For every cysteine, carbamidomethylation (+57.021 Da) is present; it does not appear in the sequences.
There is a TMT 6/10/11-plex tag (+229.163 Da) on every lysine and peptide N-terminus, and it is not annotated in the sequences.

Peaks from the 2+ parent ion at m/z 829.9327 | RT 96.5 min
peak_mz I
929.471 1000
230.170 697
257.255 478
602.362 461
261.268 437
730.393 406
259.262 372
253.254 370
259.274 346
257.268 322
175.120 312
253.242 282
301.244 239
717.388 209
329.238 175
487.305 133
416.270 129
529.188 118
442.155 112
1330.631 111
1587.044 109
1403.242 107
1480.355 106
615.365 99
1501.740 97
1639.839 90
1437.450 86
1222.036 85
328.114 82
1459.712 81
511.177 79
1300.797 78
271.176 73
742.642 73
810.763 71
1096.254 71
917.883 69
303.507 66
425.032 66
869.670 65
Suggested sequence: VSAQDPDDNSILR
Match confidence: 99%
Formula: C66[13C]4H116N19[15N]O26 | Monoisotopic mass: 1657.8474 Da | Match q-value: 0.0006 | Source protein: cellulase (MGAL_10B058072, A0A8B6CAT4) | Location: 842-854 | Protein's organism: Mytilus galloprovincialis | Neutral mass: 1657.851 Da | Order taken from the database: P6-D7, N9-L12
Peaks accounted for:
- y1, 175.12
- whole tag, 230.17
- y2-NH3, 271.18
- a1, 301.24
- DPD internal, 328.11
- b1, 329.24
- b2, 416.27
- PDDN internal, 442.16
- b3, 487.31
- PDDNS internal, 529.19
- y5, 602.36
- b4, 615.37
- y6, 717.39
- b5, 730.39
- y8, 929.47
- y12, 1330.63

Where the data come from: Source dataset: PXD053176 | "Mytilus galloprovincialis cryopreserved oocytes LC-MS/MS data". This sample is of Mytilus galloprovincialis origin. Digested with trypsin. These spectra were measured on LTQ Orbitrap Elite.